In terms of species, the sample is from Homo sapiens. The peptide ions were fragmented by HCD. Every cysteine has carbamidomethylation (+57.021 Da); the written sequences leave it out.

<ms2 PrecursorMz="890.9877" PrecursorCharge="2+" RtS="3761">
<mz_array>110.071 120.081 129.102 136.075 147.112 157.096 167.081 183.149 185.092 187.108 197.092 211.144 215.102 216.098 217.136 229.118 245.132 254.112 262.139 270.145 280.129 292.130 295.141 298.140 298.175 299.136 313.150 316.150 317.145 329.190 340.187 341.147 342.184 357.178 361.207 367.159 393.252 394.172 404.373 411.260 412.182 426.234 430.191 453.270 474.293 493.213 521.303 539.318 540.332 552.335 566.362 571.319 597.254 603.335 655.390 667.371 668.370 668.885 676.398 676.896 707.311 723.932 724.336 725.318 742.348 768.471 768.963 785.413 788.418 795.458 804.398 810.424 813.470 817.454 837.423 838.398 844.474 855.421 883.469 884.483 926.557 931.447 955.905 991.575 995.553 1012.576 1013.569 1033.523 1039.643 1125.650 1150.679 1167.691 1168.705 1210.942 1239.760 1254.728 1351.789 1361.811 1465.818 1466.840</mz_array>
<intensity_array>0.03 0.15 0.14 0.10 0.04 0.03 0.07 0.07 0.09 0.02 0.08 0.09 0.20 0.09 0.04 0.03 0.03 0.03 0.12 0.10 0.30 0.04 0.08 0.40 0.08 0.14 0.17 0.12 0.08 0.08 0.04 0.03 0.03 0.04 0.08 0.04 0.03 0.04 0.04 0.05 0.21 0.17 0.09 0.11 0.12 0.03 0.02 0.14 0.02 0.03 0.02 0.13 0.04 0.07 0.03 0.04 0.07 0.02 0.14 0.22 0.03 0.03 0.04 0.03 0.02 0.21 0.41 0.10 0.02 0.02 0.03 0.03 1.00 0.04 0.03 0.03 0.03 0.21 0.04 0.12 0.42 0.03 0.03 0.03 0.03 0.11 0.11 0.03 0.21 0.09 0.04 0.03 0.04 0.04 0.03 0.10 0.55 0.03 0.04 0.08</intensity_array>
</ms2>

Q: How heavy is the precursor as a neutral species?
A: First m/z − 1.00728, then × 2: 1779.961 Da.

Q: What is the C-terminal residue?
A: K = lysine.

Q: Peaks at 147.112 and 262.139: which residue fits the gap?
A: Difference 115.027, in line with aspartate (D) (residue mass 115.027).

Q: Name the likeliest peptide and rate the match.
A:
1) (+42.01)-ATTNPSQLLPLELVDK [very high, 99%]

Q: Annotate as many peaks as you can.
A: 147.11 is y1 +K, 262.14 is y2 +D, 361.21 is y3 +V, 474.29 is y4 +L, 603.34 is y5 +E, 813.47 is y7 +PL, 926.56 is y8 +L, 1039.64 is y9 +L, 1167.69 is y10 +Q, 1254.73 is y11 +S, 1351.79 is y12 +P, 676.40 is y12²⁺, 1465.82 is y13 +N, 215.10 is b2 +(+42.01)-AT, 316.15 is b3 +T, 430.19 is b4 +N, 855.42 is b8, 129.10 is y1-H2O, 795.46 is y7-H2O, 1150.68 is y10-NH3, 197.09 is b2-H2O, 298.14 is b3-H2O, 412.18 is b4-H2O, 597.25 is b6-NH3, 724.34 is b7-H2O, 725.32 is b7-NH3, 838.40 is b8-NH3, 187.11 is a2, 157.10 is internal PS-CO, 167.08 is internal PS-H2O, 183.15 is internal LP-CO, 185.09 is internal PS, 211.14 is internal LP, 216.10 is internal TN, 295.14 is internal TNP-H2O, 299.14 is internal NPS, 313.15 is internal TNP, 317.15 is internal TTN, 340.19 is internal PLE, 426.23 is internal PSQL, 453.27 is internal LPLE, 539.32 is internal PSQLL, 552.34 is internal PLELV, 667.37 is internal PLELVD, 676.90 is y12²⁺+i

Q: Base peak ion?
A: It is y7 at m/z 813.470: the last 7 residues (PLELVDK), charge 1+.

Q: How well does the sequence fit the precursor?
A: m/z calculated: 890.9882. Resulting error: -0.6 ppm.